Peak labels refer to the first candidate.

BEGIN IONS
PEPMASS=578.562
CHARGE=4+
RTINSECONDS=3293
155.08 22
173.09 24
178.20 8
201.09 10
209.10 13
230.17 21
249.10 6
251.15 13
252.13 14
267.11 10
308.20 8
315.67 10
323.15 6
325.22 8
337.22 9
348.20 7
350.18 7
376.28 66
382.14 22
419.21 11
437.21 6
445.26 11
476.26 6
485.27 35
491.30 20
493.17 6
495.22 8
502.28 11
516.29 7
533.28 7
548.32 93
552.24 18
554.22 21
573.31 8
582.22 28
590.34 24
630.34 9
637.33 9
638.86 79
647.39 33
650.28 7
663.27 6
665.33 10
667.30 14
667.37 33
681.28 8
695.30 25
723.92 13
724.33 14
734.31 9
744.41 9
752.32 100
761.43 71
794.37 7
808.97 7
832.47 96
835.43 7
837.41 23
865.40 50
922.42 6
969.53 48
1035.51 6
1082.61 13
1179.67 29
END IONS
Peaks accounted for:
376.28  y1 +K(+229.16)
491.30  y2 +D
548.32  y3 +G
647.39  y4 +V
761.43  y5 +N
832.47  y6 +A
969.53  y7 +H
485.27  y7++
1082.61  y8 +I
1179.67  y9 +P
590.34  y9++
638.86  y10++ +P
667.37  y11++ +G
445.26  y11+++
723.92  y12++ +L
808.97  y14++ +GI
201.09  b2 +AE
582.22  b5 +DEH
695.30  b6 +L
752.32  b7 +G
865.40  b8 +I
1035.51  b10 +LG
744.41  y5-NH3
476.26  y7-H2O++
734.31  b7-H2O
173.09  a2
554.22  a5
667.30  a6
724.33  a7
837.41  a8
155.08  int GP
209.10  int HA
249.10  int EH-H2O
251.15  int HL
252.13  int GPP
267.11  int EH
308.20  int PPI
323.15  int HAN
348.20  int PIH
382.14  int DEH
437.21  int EHLG
495.22  int DEHL
516.29  int PPIHA
533.28  int PIHAN
630.34  int PPIHAN
230.17  tag ion
Peptide: AEDEHLGILGPPIHANVGDK(+229.16)
Conf.: high, 99%
Also possible: none
Modifications: a TMT 6/10/11-plex tag on K20 | Formula: C99[13C]4H164N27[15N]O32 | Share of listed intensity explained: 88% | Backbone bonds with an ion: 16 of 19 | Species: Mus musculus | Neutral mass: 2310.219 Da | Stretches of unproven order: A1-E2, D3-H5

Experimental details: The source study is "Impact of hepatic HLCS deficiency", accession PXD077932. Source species: Mus musculus. Protease used: trypsin. Instrument = Orbitrap Fusion Lumos; fragmentation = HCD.